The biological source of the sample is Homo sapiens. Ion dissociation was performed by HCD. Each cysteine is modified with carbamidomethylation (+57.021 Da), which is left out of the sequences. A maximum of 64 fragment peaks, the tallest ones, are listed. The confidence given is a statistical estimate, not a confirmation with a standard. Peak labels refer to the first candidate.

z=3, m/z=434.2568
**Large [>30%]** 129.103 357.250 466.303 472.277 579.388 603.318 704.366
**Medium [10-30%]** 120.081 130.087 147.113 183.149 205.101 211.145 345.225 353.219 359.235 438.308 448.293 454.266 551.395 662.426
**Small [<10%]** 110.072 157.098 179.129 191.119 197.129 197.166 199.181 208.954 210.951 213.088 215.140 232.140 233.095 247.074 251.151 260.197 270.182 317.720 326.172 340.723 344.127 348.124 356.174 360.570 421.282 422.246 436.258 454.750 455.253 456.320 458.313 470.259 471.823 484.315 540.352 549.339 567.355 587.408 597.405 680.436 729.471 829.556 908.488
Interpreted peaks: y3 at 357.250, b4-H2O at 466.303, y1-H2O at 129.103, y4 at 472.277, y5 at 603.318, b5-H2O at 579.388, y6 at 704.366, y1 at 147.113, internal PI-CO at 183.149, internal PI at 211.145, y1-NH3 at 130.087, internal TM-CO at 205.101, b3-H2O at 353.219, y4-H2O at 454.266, b6-H2O at 680.436, y2 at 260.197, a2 at 215.140, b4 at 484.315, y4-NH3 at 455.253, internal TMD at 348.124, internal DP at 213.088, internal MD at 247.074, internal TM at 233.095, internal MDP at 344.127, b6-H2O^2+ at 340.723, a4 at 456.320, internal DPI at 326.172, y3^2+ at 179.129
First choice: LQ(+0.98)KLLTMDPIK
Match probability: 95%
Mods: deamidation on Q2
Molecular formula: C59H105N13O17S
Calculated mass: 1299.7472 Da
Intensity explained: 69%
Backbone bonds with an ion: 7 of 10
Protein's organism: Homo sapiens